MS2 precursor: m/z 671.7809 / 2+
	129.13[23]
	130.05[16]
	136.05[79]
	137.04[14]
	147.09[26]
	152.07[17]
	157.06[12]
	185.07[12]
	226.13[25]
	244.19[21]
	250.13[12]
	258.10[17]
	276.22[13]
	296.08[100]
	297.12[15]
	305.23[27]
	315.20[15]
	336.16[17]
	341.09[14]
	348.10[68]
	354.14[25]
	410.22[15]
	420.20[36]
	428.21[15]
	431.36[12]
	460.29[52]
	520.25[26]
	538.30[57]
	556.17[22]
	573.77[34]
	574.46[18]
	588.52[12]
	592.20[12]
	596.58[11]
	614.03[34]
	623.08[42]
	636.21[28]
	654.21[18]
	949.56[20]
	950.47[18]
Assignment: S(ph)PENTEGKDGTK
Certainty: 0.85
Alternative assignments: SPENT(ph)EGKDGTK, probability 0.15
Modified residues: phosphorylation on S1
Precursor mass error: +1.7 ppm
Explained intensity: 30%
Cleavages seen: 5 of 11
Taxon: Mus musculus
Fragment matches for the first candidate: {"b3-H3PO4": 296.08, "precursor-H3PO4++": 623.08, "y4": 420.20, "y3": 305.23, "y1": 147.09, "y1-H2O": 129.13, "y9": 949.56, "b4-H3PO4": 410.22, "b5-NH3": 592.20, "y11++": 588.52}

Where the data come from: The sample derives from Mus musculus. For these measurements the instrument was Orbitrap Fusion Lumos. The fragment scans are low resolution (about ±0.5 m/z).